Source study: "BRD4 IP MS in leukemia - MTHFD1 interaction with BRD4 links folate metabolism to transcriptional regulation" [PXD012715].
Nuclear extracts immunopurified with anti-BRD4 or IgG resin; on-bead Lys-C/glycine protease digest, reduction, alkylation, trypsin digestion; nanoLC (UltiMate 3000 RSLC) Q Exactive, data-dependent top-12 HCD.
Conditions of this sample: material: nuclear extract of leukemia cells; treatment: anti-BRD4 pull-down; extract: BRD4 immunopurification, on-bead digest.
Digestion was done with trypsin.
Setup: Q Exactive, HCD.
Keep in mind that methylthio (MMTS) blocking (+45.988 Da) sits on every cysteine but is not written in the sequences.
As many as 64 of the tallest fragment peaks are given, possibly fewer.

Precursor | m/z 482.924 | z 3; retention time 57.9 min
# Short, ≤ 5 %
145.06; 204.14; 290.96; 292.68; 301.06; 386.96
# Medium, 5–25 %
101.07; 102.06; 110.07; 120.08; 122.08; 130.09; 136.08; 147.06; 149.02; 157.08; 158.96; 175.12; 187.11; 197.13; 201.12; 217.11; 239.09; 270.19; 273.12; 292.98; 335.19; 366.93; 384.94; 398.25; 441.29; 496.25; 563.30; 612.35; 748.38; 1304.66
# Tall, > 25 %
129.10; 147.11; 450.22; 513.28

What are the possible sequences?
- RLQDVSGQLN[Deamidated]STK: firm

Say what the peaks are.
513.28	b4
129.10	y1-H2O
147.11	y1
450.22	y4
335.19	y3
101.07	Q immonium
187.11	VS internal
496.25	b4-NH3
612.35	b5
398.25	b3
563.30	y5
130.09	y1-NH3
748.38	y7
273.12	SGQ internal
270.19	b2
145.06	SG internal